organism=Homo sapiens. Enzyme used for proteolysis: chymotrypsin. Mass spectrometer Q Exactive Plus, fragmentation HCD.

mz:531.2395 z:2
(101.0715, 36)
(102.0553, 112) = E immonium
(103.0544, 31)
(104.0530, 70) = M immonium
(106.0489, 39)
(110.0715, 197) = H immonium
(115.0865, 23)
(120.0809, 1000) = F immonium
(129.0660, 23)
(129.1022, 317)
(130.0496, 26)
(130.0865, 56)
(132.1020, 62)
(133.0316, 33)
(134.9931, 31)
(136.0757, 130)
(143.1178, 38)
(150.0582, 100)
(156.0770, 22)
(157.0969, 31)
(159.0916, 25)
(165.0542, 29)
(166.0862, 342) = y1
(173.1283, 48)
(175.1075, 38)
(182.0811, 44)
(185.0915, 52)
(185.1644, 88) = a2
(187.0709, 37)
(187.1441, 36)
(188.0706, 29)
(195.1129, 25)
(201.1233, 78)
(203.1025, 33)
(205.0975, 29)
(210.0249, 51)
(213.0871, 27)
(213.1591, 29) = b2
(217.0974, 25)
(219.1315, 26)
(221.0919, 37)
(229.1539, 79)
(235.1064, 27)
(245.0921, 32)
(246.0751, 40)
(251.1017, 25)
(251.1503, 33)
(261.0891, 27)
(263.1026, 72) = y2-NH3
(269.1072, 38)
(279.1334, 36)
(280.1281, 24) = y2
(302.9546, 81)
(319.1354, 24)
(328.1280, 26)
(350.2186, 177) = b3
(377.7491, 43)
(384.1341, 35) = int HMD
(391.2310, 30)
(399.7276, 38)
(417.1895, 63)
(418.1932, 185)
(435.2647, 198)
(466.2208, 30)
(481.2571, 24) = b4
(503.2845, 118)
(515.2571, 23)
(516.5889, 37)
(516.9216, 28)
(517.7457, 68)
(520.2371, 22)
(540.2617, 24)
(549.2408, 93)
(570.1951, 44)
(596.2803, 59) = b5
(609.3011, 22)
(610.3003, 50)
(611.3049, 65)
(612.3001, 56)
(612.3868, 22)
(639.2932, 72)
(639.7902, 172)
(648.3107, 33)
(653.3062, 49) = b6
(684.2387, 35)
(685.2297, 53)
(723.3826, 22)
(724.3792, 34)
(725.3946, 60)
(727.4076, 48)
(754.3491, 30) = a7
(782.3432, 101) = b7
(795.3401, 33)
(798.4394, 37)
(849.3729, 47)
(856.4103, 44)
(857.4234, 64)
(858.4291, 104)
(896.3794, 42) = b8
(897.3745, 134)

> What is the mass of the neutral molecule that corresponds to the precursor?
Taking the proton mass 1.00728 off the m/z and then multiplying by 2 gives 1060.464 Da.

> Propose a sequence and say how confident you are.
VLHMDGENF 99%

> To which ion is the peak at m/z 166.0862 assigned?
The signal at m/z 166.0862 corresponds to y1, namely the last residue (F), charge 1+.

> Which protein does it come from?
Fas apoptotic inhibitory molecule 1 (FAIM, Q9NVQ4), residues 101 to 109.

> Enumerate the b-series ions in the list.
b2, b3, b4, b5, b6, b7 and b8.

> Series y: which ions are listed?
y1 and y2.